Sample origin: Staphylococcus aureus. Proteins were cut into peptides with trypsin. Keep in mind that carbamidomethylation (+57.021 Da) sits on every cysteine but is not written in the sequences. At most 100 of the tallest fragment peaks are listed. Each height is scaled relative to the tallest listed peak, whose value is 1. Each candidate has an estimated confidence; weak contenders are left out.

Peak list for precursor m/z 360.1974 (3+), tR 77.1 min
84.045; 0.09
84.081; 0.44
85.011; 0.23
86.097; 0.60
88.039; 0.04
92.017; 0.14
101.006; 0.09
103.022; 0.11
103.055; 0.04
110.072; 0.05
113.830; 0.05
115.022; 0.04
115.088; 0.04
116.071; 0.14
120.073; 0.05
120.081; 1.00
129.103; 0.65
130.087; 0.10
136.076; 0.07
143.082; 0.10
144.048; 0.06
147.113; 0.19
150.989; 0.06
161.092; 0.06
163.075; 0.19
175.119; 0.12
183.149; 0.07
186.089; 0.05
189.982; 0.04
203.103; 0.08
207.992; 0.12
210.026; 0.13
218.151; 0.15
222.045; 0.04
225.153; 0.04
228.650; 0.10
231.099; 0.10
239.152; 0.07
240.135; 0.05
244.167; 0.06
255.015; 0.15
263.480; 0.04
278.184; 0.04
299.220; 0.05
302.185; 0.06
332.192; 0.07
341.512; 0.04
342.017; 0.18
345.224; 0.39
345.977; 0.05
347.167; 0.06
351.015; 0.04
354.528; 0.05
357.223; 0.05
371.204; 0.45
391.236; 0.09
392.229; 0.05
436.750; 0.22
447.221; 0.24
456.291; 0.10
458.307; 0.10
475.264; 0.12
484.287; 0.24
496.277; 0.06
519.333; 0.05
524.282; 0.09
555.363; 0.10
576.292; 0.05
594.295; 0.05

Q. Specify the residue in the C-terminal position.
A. It is lysine (K).

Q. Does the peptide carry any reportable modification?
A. No, nothing to report.

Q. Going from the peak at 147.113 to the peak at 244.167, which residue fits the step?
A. Subtraction gives 97.054, which matches the residue mass of proline (P) (97.053).

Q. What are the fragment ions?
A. 147.113 -> y1 +K, 244.167 -> y2 +P, 391.236 -> y3 +F, 519.333 -> y4 +K, 496.277 -> y8^2, 129.103 -> y1-H2O, 130.087 -> y1-NH3, 436.750 -> y7-H2O^2, 161.092 -> a2, 354.528 -> precursor-NH3^3, 84.045 -> imm. E-H2O, 84.081 -> imm. K-NH3, 86.097 -> imm. L/I, 120.081 -> imm. F

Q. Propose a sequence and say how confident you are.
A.
* STEEIKFPK (fairly high)
Probably mixed in: VRDLFDNAK [z=3] - 218.151 -> y2, 332.192 -> y3, 371.204 -> b3, 447.221 -> y4, 484.287 -> b4, 594.295 -> y5